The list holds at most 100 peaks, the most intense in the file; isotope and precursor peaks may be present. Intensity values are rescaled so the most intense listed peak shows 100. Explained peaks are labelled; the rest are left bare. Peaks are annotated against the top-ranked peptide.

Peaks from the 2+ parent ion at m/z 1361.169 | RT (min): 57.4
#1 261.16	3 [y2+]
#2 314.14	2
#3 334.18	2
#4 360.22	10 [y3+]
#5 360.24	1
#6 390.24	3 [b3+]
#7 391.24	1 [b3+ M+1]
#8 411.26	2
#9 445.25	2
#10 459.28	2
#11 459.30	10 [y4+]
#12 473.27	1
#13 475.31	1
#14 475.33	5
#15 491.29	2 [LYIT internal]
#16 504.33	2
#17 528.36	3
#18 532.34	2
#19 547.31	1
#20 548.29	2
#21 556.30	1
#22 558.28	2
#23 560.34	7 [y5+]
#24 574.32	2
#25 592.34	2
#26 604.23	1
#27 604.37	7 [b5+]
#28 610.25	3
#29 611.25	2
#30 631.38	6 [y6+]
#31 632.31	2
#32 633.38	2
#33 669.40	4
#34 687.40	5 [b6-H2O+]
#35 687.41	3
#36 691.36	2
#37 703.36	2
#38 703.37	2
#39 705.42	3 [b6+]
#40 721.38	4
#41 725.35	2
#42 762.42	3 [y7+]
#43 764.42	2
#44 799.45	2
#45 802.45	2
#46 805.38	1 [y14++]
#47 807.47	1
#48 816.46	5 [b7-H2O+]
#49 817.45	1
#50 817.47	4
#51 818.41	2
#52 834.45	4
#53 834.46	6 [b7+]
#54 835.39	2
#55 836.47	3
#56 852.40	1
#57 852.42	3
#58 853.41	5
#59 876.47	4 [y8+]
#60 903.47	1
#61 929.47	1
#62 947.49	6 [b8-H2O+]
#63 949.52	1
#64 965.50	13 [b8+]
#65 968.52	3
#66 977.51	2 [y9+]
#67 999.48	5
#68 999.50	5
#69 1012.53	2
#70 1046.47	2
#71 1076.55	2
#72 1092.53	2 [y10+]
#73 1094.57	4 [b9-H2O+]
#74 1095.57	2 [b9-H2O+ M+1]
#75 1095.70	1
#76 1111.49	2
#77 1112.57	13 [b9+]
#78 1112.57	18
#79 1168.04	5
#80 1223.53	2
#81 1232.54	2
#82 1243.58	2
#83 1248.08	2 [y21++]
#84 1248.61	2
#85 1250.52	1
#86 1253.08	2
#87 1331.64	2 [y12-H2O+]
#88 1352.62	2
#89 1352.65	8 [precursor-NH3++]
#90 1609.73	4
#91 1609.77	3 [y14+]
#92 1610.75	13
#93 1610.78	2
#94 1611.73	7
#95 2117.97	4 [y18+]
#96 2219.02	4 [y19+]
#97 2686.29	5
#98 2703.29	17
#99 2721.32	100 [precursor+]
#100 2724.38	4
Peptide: ILYITTEMFPYQEDTNMATVVNK
ID confidence: secure
Mods: none
Explained intensity: 53%
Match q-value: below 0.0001
Protein match: starch synthase (D1631_15570, A0A3M7LAJ4)
Species: Chryseobacterium nematophagum
Precursor neutral mass: 2720.323 Da

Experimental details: The sample was sourced from Chryseobacterium nematophagum. Sample details: material: culture supernatant (secreted proteins); time: overnight culture; extract: TCA precipitation. Protease for the digest: trypsin. The peptides were measured on timsTOF HT.